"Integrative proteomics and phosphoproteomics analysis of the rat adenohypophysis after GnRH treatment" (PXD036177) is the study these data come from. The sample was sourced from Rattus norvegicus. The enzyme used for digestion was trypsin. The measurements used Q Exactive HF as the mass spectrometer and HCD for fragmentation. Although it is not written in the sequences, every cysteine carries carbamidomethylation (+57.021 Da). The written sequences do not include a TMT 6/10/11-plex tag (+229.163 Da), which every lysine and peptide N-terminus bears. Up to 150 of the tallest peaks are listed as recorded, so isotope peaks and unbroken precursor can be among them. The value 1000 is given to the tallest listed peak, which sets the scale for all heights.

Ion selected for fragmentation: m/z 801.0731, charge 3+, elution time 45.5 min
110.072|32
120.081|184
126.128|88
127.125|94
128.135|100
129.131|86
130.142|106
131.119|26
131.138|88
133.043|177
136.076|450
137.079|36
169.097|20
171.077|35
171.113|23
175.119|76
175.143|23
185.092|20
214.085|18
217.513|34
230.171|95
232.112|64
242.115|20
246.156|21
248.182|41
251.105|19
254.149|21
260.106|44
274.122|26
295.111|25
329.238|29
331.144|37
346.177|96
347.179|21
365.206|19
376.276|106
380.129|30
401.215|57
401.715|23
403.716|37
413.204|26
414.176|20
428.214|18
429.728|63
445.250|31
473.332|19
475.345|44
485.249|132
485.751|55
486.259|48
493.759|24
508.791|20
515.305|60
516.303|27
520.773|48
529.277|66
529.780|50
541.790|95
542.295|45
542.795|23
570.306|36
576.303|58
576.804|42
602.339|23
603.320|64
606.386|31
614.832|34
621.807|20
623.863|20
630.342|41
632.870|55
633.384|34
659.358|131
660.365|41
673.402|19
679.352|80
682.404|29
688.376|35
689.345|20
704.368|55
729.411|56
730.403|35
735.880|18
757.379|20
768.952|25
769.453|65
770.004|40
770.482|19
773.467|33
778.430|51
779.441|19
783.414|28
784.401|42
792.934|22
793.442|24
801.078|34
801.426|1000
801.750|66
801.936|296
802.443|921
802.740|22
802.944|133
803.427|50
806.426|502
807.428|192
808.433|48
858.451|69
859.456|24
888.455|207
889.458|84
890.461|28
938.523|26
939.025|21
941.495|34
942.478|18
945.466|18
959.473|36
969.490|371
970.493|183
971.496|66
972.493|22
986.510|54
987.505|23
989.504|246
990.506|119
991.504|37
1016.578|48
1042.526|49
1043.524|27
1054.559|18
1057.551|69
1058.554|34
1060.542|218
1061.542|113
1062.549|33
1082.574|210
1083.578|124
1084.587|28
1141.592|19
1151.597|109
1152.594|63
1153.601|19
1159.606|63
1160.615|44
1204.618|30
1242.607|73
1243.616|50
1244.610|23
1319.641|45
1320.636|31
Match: VADSGFYLCVATSPTGTAQAR
ID confidence: 0.99
Modifications: only the fixed ones; Molecular formula: C101[13C]4H166N27[15N]O34S; Matched intensity: 52%; Cleavages seen: 17 of 20; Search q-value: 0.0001; Species: Rattus norvegicus
Fragment annotation:
* 120.081 = immonium F
* 126.128 = reporter ion
* 127.125 = reporter ion
* 128.135 = reporter ion
* 129.131 = reporter ion
* 130.142 = reporter ion
* 131.138 = reporter ion
* 133.043 = immonium C(cam)
* 136.076 = immonium Y
* 137.079 = immonium Y iso1
* 171.113 = int. VA
* 175.119 = y1
* 185.092 = int. SP
* 230.171 = intact tag
* 232.112 = int. CV-CO
* 246.156 = y2
* 260.106 = int. CV
* 274.122 = int. LC
* 329.238 = b1
* 331.144 = int. CVA
* 401.215 = y8^2+
* 401.715 = y8^2+ iso1
* 428.214 = int. PTGTA
* 445.250 = y4
* 515.305 = b3
* 516.303 = b3 iso1
* 529.277 = y5-NH3
* 602.339 = b4
* 603.320 = y6
* 659.358 = b5
* 660.365 = b5 iso1
* 704.368 = y7
* 778.430 = a6
* 783.414 = y8-H2O
* 784.401 = y8-NH3
* 801.078 = p^3+
* 806.426 = b6
* 807.428 = b6 iso1
* 808.433 = b6 iso2
* 888.455 = y9
* 889.458 = y9 iso1
* 890.461 = y9 iso2
* 941.495 = a7
* 969.490 = b7
* 970.493 = b7 iso1
* 971.496 = b7 iso2
* 972.493 = b7 iso3
* 989.504 = y10
* 990.506 = y10 iso1
* 991.504 = y10 iso2
* 1042.526 = y11-H2O
* 1043.524 = y11-H2O iso1
* 1060.542 = y11
* 1061.542 = y11 iso1
* 1062.549 = y11 iso2
* 1082.574 = b8
* 1083.578 = b8 iso1
* 1084.587 = b8 iso2
* 1141.592 = y12-H2O
* 1159.606 = y12
* 1160.615 = y12 iso1
* 1242.607 = b9
* 1243.616 = b9 iso1
* 1244.610 = b9 iso2
* 1319.641 = y13
* 1320.636 = y13 iso1